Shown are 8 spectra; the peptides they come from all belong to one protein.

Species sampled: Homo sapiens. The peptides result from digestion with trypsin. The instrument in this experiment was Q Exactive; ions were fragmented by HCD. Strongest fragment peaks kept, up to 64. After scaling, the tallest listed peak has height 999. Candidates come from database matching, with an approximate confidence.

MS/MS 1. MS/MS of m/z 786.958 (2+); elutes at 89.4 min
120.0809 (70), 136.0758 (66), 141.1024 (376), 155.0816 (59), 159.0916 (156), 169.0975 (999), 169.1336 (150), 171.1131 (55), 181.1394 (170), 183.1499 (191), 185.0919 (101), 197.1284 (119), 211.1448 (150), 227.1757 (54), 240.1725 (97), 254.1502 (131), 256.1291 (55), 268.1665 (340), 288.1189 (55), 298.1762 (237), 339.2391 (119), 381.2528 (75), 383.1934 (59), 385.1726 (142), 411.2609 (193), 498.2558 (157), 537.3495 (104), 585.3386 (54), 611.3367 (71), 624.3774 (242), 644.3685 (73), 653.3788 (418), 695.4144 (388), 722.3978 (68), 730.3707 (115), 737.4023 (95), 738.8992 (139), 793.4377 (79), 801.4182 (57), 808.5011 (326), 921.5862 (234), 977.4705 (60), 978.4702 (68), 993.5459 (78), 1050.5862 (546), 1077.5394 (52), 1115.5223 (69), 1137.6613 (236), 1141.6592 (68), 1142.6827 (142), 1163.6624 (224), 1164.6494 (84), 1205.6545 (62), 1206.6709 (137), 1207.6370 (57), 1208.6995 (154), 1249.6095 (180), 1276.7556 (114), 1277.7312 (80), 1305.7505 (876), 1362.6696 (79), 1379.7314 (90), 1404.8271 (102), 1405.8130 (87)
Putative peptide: APVPASELLASGVLSR[Label:13C(6)] (prob. 99%)
Annotation: b2 at 169.0975 | b14 at 1305.7505 | y13(2+) at 653.3788 | y7 at 695.4144 | a2 at 141.1024 | b3 at 268.1665 | y8 at 808.5011 | y6 at 624.3774 | y11 at 1137.6613 | y9 at 921.5862 | y1 at 181.1394 | PASEL internal at 498.2558 | y12 at 1208.6995 | PV-CO internal at 169.1336 | PASE internal at 385.1726 | PV internal at 197.1284 | y5 at 537.3495 | y14 at 1404.8271 | a3 at 240.1725 | y3 at 381.2528 | y13-H2O(2+) at 644.3685 | PAS internal at 256.1291 | ASE internal at 288.1189 | LL internal at 227.1757

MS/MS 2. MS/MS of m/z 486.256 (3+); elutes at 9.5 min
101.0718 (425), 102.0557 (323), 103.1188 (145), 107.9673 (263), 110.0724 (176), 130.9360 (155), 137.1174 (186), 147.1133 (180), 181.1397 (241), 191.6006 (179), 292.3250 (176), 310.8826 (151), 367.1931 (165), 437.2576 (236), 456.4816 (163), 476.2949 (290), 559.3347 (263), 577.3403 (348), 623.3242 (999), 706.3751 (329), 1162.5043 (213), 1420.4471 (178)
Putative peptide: LR[Label:13C(6)]AETEQGEQQR[Label:13C(6)] (prob. 99%)
Annotation: y5 at 623.3242 | imm Q at 101.0718 | b5 at 577.3403 | b6 at 706.3751 | imm E at 102.0557 | b4 at 476.2949 | b5-H2O at 559.3347 | y1 at 181.1397 | y3 at 437.2576 | y6-H2O(2+) at 367.1931

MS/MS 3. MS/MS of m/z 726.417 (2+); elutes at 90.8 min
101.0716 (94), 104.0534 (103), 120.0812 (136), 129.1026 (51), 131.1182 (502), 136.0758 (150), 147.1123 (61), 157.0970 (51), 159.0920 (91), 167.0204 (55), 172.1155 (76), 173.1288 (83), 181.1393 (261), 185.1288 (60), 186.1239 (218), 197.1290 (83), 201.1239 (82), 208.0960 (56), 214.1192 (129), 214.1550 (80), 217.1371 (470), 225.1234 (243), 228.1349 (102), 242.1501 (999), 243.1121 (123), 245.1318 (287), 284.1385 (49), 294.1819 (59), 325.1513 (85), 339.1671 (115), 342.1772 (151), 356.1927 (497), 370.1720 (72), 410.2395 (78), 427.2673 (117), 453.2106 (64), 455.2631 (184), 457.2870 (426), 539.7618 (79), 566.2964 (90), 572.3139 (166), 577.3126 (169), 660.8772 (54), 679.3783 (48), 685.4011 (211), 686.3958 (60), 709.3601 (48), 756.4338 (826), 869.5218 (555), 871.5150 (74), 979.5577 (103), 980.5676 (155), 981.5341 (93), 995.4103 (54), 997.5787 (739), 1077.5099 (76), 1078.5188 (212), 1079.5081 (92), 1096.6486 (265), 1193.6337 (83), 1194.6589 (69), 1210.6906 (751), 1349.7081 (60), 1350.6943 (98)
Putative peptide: LQNVQIALDYLR[Label:13C(6)] (prob. 99%)
Annotation: b2 at 242.1501 | y6 at 756.4338 | y10 at 1210.6906 | y8 at 997.5787 | y7 at 869.5218 | b3 at 356.1927 | y3 at 457.2870 | y9 at 1096.6486 | y1 at 181.1393 | b2-NH3 at 225.1234 | NV-CO internal at 186.1239 | y5 at 685.4011 | b4 at 455.2631 | y4 at 572.3139 | QNV internal at 342.1772 | imm Y at 136.0758 | NV internal at 214.1192 | a4 at 427.2673 | b3-NH3 at 339.1671 | VQ internal at 228.1349 | imm Q at 101.0716 | b5-NH3 at 566.2964 | a2 at 214.1550 | IA internal at 185.1288 | y11-H2O(2+) at 660.8772 | b6-NH3 at 679.3783

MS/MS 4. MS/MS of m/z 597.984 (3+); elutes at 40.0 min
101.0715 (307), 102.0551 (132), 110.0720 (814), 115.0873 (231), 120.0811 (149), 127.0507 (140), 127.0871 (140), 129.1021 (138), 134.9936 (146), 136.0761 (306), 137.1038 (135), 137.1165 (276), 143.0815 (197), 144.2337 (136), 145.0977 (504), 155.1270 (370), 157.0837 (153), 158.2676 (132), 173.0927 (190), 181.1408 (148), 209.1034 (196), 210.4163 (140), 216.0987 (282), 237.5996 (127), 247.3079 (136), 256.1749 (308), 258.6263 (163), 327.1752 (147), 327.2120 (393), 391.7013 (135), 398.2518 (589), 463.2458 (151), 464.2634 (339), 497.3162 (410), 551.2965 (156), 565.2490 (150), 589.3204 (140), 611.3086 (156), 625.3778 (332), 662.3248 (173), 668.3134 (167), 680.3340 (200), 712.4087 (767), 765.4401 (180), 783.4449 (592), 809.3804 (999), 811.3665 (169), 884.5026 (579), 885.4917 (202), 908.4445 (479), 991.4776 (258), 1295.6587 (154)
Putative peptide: AALAHSEEVTASQVAATK[Label:13C(6)15N(2)] (prob. 99%)
Annotation: b8 at 809.3804 | imm H at 110.0720 | y7 at 712.4087 | y8 at 783.4449 | y4 at 398.2518 | y9 at 884.5026 | TA-CO internal at 145.0977 | b9 at 908.4445 | y5 at 497.3162 | y3 at 327.2120 | y1 at 155.1270 | b5 at 464.2634 | y6 at 625.3778 | y2 at 256.1749 | imm Q at 101.0715 | SQ internal at 216.0987 | y1-H2O at 137.1165 | b10-H2O at 991.4776 | a2 at 115.0873 | b7 at 680.3340 | b2 at 143.0815 | AH internal at 209.1034 | TA internal at 173.0927 | y8-H2O at 765.4401 | b7-H2O at 662.3248 | b6 at 551.2965 | imm E at 102.0551

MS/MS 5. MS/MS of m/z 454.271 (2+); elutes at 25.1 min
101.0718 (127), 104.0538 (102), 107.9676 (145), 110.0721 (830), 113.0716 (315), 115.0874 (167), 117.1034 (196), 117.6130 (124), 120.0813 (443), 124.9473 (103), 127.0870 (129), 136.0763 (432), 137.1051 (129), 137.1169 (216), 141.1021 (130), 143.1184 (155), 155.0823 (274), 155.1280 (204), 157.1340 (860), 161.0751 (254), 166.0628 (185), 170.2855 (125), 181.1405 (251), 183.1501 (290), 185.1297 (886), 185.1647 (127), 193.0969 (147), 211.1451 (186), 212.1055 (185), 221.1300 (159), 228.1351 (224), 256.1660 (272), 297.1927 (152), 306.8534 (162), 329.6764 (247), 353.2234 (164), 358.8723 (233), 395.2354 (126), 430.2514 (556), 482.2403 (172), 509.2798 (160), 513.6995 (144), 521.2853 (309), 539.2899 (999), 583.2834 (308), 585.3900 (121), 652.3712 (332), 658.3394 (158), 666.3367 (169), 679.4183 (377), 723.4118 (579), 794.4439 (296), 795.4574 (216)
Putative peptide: LAAIGEATR[Label:13C(6)] (prob. 99%)
Annotation: y5 at 539.2899 | b2 at 185.1297 | a2 at 157.1340 | y7 at 723.4118 | y6 at 652.3712 | y5-H2O at 521.2853 | y8 at 794.4439 | b3 at 256.1660 | y1 at 181.1405 | y3 at 353.2234

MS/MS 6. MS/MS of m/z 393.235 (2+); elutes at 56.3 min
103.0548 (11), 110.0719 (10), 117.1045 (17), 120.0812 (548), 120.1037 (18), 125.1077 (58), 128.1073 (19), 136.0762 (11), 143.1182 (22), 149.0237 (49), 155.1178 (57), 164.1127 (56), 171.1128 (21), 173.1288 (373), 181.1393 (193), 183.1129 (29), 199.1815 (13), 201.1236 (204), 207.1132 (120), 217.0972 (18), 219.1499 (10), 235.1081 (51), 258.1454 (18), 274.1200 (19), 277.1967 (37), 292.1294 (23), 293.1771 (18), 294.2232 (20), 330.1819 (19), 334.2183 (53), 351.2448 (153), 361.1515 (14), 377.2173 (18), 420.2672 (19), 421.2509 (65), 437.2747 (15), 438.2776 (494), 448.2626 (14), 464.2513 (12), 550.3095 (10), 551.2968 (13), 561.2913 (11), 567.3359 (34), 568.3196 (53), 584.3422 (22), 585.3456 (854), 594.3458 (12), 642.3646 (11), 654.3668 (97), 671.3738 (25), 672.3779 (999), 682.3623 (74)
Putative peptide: LSFSGLR[Label:13C(6)] (prob. 99%)
Annotation: y6 at 672.3779 | y5 at 585.3456 | imm F at 120.0812 | y4 at 438.2776 | a2 at 173.1288 | b2 at 201.1236 | y1 at 181.1393 | y3 at 351.2448 | SF-CO internal at 207.1132 | y6-H2O at 654.3668 | y4-NH3 at 421.2509 | y1-NH3 at 164.1127 | y5-NH3 at 568.3196 | y3-NH3 at 334.2183 | SF internal at 235.1081 | y2-NH3 at 277.1967 | y5-H2O at 567.3359 | b2-H2O at 183.1129 | FSG internal at 292.1294 | GL-CO internal at 143.1182 | GL internal at 171.1128 | y2 at 294.2232 | b3-H2O at 330.1819 | y4-H2O at 420.2672 | FSG-H2O internal at 274.1200 | SF-H2O internal at 217.0972 | y5(2+) at 293.1771 | SGL internal at 258.1454

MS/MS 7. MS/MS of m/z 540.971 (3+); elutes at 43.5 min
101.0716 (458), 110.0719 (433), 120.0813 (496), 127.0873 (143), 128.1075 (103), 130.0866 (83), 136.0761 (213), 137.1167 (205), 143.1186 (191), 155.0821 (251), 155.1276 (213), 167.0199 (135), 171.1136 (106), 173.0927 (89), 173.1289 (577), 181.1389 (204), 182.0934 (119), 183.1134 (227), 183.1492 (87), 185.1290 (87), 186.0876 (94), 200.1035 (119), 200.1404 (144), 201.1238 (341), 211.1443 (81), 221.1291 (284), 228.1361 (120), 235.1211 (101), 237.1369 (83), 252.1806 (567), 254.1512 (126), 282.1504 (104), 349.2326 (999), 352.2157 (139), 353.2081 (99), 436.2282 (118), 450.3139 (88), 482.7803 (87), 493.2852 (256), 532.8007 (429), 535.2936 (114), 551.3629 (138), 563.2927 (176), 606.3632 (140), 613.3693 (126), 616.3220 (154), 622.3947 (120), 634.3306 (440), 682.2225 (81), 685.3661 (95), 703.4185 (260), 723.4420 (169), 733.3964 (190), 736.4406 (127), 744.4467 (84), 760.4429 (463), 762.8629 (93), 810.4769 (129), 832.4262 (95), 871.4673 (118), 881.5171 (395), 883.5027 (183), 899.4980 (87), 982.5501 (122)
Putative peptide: TPHVQAVQGPLGSPPK[Label:13C(6)15N(2)] (prob. 99%)
Annotation: y3 at 349.2326 | y2 at 252.1806 | y8 at 760.4429 | imm Q at 101.0716 | b6 at 634.3306 | imm H at 110.0719 | y7 at 703.4185 | y5 at 493.2852 | y1 at 155.1276 | y1-H2O at 137.1167 | b7 at 733.3964 | b5 at 563.2927 | b6-H2O at 616.3220 | y6 at 606.3632 | y7(2+) at 352.2157 | HVQA internal at 436.2282 | y9-NH3 at 871.4673 | precursor-NH3(3+) at 535.2936 | a2 at 171.1136 | b5(2+) at 282.1504 | b14(2+) at 685.3661

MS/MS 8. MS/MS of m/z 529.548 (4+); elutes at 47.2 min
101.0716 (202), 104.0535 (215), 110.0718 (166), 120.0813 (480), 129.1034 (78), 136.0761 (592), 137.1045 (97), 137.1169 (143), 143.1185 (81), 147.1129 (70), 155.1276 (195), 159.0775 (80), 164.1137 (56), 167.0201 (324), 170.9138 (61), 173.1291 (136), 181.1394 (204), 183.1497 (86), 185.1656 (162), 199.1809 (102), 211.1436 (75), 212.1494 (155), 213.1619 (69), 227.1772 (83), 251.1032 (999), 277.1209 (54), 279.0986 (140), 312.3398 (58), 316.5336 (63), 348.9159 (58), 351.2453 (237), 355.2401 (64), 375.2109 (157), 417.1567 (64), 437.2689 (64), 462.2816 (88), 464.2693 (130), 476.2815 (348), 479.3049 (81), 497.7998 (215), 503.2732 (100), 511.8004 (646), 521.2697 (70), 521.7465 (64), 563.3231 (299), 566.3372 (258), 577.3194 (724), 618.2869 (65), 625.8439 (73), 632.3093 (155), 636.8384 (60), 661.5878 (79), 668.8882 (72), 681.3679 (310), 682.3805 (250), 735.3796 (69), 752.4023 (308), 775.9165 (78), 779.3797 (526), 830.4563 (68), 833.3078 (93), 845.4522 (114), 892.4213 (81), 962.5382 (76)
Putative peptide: R[Label:13C(6)]R[Label:13C(6)]QEQIQAMPLADSQAVR[Label:13C(6)] (prob. 99%)
Annotation: b9(2+) at 577.3194 | b8(2+) at 511.8004 | b7(2+) at 476.2815 | y6 at 681.3679 | y7 at 752.4023 | y5 at 566.3372 | y3 at 351.2453 | imm M at 104.0535 | y1 at 181.1394 | imm Q at 101.0716 | y4-NH3 at 462.2816 | y4 at 479.3049 | y9 at 962.5382 | b10(2+) at 625.8439 | y7-NH3 at 735.3796 | y1-NH3 at 164.1137

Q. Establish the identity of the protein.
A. Plectin (PLEC, Q15149).